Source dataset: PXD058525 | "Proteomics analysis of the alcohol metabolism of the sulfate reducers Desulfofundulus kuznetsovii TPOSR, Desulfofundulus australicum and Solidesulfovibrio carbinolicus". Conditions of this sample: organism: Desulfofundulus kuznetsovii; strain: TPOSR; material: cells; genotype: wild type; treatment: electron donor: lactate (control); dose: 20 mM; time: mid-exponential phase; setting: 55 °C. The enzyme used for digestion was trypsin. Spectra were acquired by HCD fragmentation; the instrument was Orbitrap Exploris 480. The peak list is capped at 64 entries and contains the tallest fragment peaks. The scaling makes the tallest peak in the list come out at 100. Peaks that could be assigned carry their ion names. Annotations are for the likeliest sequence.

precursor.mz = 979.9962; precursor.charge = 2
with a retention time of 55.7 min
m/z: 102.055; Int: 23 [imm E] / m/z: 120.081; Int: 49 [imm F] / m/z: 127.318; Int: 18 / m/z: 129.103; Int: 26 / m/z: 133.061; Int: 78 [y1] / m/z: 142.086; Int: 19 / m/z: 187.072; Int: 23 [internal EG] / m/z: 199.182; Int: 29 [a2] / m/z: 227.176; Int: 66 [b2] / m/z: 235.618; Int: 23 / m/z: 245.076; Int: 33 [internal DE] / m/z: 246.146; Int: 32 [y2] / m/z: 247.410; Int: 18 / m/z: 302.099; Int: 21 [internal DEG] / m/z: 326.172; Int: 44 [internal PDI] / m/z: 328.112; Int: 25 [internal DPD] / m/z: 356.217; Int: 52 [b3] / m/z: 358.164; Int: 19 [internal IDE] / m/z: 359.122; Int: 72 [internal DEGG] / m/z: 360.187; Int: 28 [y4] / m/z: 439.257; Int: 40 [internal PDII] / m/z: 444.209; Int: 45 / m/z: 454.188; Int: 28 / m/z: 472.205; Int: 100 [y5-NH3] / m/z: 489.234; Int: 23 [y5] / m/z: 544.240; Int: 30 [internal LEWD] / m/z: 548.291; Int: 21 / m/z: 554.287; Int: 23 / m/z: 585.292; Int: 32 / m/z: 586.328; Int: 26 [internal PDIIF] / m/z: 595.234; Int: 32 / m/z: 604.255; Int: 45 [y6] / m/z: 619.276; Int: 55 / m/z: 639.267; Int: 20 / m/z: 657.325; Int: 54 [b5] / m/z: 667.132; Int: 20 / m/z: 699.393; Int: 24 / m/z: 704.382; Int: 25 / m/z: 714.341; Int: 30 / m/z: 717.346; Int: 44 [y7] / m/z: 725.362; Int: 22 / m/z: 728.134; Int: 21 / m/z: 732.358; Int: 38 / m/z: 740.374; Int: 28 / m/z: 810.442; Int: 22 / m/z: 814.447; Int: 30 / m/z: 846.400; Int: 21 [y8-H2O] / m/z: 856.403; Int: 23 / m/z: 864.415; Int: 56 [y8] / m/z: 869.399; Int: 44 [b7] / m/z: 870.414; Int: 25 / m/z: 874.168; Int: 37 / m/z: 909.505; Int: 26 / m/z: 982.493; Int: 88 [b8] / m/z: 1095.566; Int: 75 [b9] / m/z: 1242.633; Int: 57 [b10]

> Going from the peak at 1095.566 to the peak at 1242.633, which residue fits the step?
The step is 147.067; phenylalanine (F) has residue mass 147.068 and matches it.

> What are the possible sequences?
LLEWDPDIIFIDEGGLN [high, 99%]

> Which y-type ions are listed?
y1, y2, y4, y5, y6, y7 and y8.

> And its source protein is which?
Iron complex transport system substrate-binding protein (SAMN02745218_00169, A0A1M4SNH1, Desulfofundulus australicus), residues 261 to 277 (other genes whose proteins hold it: 1).

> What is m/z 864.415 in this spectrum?
The signal at m/z 864.415 corresponds to y8, namely the last 8 residues (FIDEGGLN), charge 1+.